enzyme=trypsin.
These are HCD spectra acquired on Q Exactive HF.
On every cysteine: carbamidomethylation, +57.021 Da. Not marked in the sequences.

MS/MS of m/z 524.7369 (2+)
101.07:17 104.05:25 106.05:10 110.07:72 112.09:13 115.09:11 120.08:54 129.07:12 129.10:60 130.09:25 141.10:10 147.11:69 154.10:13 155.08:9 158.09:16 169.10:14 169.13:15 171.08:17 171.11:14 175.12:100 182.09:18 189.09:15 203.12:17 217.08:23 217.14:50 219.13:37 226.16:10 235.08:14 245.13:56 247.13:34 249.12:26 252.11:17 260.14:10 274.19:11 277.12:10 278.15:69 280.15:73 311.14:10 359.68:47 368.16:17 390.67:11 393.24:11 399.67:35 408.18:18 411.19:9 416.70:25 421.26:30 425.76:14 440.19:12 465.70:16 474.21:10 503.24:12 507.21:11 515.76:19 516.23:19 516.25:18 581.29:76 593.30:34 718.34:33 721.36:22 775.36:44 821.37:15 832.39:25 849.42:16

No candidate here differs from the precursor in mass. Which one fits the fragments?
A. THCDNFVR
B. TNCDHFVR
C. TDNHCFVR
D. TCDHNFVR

The answer is C.

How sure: very high, 99%
Matched peaks: 110.07: Imm-H, 112.09: Imm-R-NH3, 120.08: Imm-F, 158.09: y1-NH3, 175.12: y1, 189.09: a2, 217.08: b2, 274.19: y2, 359.68: y5(2+), 408.18: y6-NH3(2+), 416.70: y6(2+), 421.26: y3, 465.70: y7-NH3(2+), 474.21: y7(2+), 516.23: p-NH3(2+), 581.29: y4, 718.34: y5, 832.39: y6